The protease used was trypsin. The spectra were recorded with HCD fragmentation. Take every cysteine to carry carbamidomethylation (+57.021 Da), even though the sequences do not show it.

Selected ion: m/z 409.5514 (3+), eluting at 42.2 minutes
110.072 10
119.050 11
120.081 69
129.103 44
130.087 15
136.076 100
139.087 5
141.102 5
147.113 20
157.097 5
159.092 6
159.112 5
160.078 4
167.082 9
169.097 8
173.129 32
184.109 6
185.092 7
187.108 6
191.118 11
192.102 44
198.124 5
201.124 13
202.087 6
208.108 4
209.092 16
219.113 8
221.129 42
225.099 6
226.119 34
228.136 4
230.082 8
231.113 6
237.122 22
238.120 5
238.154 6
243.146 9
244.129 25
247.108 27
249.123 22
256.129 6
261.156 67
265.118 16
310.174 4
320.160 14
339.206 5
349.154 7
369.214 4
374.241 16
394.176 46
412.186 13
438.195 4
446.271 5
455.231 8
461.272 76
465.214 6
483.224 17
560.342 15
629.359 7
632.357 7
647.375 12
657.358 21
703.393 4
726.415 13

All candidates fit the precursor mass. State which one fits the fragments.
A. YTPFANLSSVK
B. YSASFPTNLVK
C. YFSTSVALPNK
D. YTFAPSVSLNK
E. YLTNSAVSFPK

(D)
Matches among the b and y ions: 3 for A, 1 for B, 2 for C, 9 for D and 1 for E.

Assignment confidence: almost certain, 99%
Fragment ions: 136.076 -> imm(Y); 461.272 -> y(4); 120.081 -> imm(F); 261.156 -> y(2); 394.176 -> b(3)-H2O; 129.103 -> y(1)-H2O; 221.129 -> int. TF-CO; 173.129 -> int. SL-CO; 247.108 -> b(2)-H2O; 244.129 -> y(2)-NH3; 249.123 -> int. TF; 237.122 -> a(2); 147.113 -> y(1); 483.224 -> b(4); 374.241 -> y(3); 265.118 -> b(2); 130.087 -> y(1)-NH3; 560.342 -> y(5); 320.160 -> int. TFA; 201.124 -> int. SL; 412.186 -> b(3); 726.415 -> y(7)-H2O; 647.375 -> y(6); 191.118 -> int. FA-CO; 167.082 -> int. PS-H2O; 243.146 -> y(2)-H2O; 455.231 -> a(4); 169.097 -> int. AP; 219.113 -> int. FA; 185.092 -> int. PS; 629.359 -> y(6)-H2O; 231.113 -> int. TF-H2O; 256.129 -> int. APS; 465.214 -> b(4)-H2O; 187.108 -> int. SV; 238.120 -> int. APS-H2O; 141.102 -> int. AP-CO; 157.097 -> int. PS-CO; 159.112 -> int. SV-CO; 228.136 -> int. LN